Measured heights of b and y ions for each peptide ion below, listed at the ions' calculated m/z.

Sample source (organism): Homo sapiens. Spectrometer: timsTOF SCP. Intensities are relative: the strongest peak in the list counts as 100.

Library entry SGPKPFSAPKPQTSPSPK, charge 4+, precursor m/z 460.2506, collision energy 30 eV
244.1656 ... 50 [y2]
331.1976 ... 73 [y3]
372.6980 ... 61 [y7(2+)]
421.2243 ... 60 [y8(2+)]
428.2504 ... 39 [y4]
467.2613 ... 48 [b5]
485.2718 ... 42 [y9(2+)]
515.2824 ... 55 [y5]
533.7982 ... 100 [y10(2+)]
569.3168 ... 61 [y11(2+)]
614.3297 ... 58 [b6]
616.3301 ... 74 [y6]
662.3564 ... 65 [b13(2+)]
686.3670 ... 48 [y13(2+)]
701.3617 ... 29 [b7]
734.8934 ... 36 [y14(2+)]
744.3887 ... 28 [y7]
772.3988 ... 11 [b8]
841.4414 ... 60 [y8]
969.5364 ... 41 [y9]

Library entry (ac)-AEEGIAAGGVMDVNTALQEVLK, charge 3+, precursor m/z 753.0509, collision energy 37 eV
260.1969 ... 21 [y2]
359.2653 ... 42 [y3]
372.1401 ... 42 [b3]
429.1616 ... 100 [b4]
488.3079 ... 33 [y4]
542.2457 ... 92 [b5]
613.2828 ... 30 [b6]
616.3665 ... 42 [y5]
684.3199 ... 47 [b7]
729.4505 ... 22 [y6]
741.3414 ... 21 [b8]
798.3629 ... 31 [b9]
800.4876 ... 22 [y7]
858.4535 ... 47 [y17(2+)]
901.5353 ... 25 [y8]
943.5062 ... 40 [y19(2+)]
1015.5782 ... 17 [y9]
1114.6466 ... 23 [y10]

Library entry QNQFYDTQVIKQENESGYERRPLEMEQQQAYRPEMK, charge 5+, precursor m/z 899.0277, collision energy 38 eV
243.1088 ... 65 [b2]
278.1533 ... 100 [y2]
371.1674 ... 66 [b3]
504.2487 ... 61 [y4]
823.4131 ... 41 [y6]
894.4502 ... 8 [y7]
1124.5007 ... 45 [b9]

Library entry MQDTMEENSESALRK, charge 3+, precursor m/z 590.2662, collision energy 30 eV
260.1064 ... 59 [b2]
352.2085 ... 100 [y6(2+)]
375.1333 ... 71 [b3]
416.2980 ... 36 [y3]
476.1810 ... 47 [b4]
517.2673 ... 37 [y9(2+)]
574.3671 ... 39 [y5]
581.7886 ... 61 [y10(2+)]
647.3088 ... 28 [y11(2+)]
697.8326 ... 69 [y12(2+)]
755.3461 ... 88 [y13(2+)]
790.4418 ... 47 [y7]
811.8429 ... 75 [b14(2+)]
819.3754 ... 95 [y14(2+)]
904.4847 ... 63 [y8]
1033.5272 ... 51 [y9]

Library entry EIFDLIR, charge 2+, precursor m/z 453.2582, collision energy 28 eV
288.2030 ... 35 [y2]
401.2871 ... 27 [y3]
516.3140 ... 35 [y4]
663.3824 ... 100 [y5]
776.4665 ... 20 [y6]

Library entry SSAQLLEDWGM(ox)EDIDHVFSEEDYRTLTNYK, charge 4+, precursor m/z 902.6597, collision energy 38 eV
263.1370 ... 47 [y4(2+)]
374.1670 ... 100 [b4]
487.2511 ... 55 [b5]
529.7851 ... 62 [y8(2+)]
587.2986 ... 85 [y9(2+)]
600.3351 ... 61 [b6]
729.3777 ... 10 [b7]
739.3985 ... 5 [y6]
759.8572 ... 25 [y12(2+)]
833.3914 ... 13 [y13(2+)]
844.4047 ... 38 [b8]
1030.4840 ... 5 [b9]
1065.5105 ... 44 [y17(2+)]
1173.5898 ... 47 [y9]
1187.5453 ... 64 [y19(2+)]
1234.5409 ... 5 [b11]

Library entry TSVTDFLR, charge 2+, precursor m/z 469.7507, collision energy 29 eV
288.1554 ... 35 [b3]
288.2030 ... 48 [y2]
389.2031 ... 18 [b4]
435.2714 ... 36 [y3]
504.2300 ... 25 [b5]
550.2984 ... 39 [y4]
651.3461 ... 100 [y5]
750.4145 ... 59 [y6]
837.4465 ... 30 [y7]

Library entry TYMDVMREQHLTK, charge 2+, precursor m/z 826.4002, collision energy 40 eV
248.1605 ... 88 [y2]
265.1183 ... 87 [b2]
361.2445 ... 97 [y3]
498.3035 ... 71 [y4]
511.1857 ... 67 [b4]
626.3621 ... 100 [y5]
1154.4969 ... 68 [b9]
1291.5558 ... 10 [b10]
1404.6399 ... 76 [b11]